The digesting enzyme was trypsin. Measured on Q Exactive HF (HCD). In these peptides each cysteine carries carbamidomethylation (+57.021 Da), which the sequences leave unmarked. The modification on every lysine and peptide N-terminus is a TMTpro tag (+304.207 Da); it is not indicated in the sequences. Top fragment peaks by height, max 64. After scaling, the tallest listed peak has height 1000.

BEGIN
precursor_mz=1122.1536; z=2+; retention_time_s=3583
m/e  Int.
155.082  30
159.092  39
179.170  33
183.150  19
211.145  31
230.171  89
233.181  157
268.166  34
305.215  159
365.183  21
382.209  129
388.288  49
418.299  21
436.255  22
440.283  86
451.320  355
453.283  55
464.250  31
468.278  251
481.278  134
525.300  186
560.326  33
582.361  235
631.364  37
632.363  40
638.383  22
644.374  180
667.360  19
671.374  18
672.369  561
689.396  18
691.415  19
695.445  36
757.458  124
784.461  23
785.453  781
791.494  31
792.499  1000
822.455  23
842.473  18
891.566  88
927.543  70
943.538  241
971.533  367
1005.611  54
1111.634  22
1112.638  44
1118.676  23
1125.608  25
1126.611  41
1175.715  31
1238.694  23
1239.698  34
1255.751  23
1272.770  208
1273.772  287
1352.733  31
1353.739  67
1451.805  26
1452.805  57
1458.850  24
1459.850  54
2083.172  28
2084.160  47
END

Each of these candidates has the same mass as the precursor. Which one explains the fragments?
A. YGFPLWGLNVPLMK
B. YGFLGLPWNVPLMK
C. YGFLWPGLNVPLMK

Chosen: C (YGFLWPGLNVPLMK).

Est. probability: 99%
Peak labels: y1 +K 451.320; y2 +M 582.361; y3 +L 695.445; y4 +P 792.499; y5 +V 891.566; y6 +N 1005.611; y8 +GL 1175.715; y9 +P 1272.770; y10 +W 1458.850; b1 +Y 468.278; b2 +G 525.300; b3 +F 672.369; b4 +L 785.453; b5 +W 971.533; b7 +PG 1125.608; b8 +L 1238.694; b9 +N 1352.733; b10 +V 1451.805; y9-NH3 1255.751; a1 440.283; a3 644.374; a4 757.458; a5 943.538; internal-PG 155.082; internal-PL-CO 183.150; internal-PL 211.145; internal-PGL 268.166; internal-PGLN 382.209; internal-PGLNV 481.278; immonium W 159.092; whole tag 305.215; b8 isotope 1239.698; y9 isotope 1273.772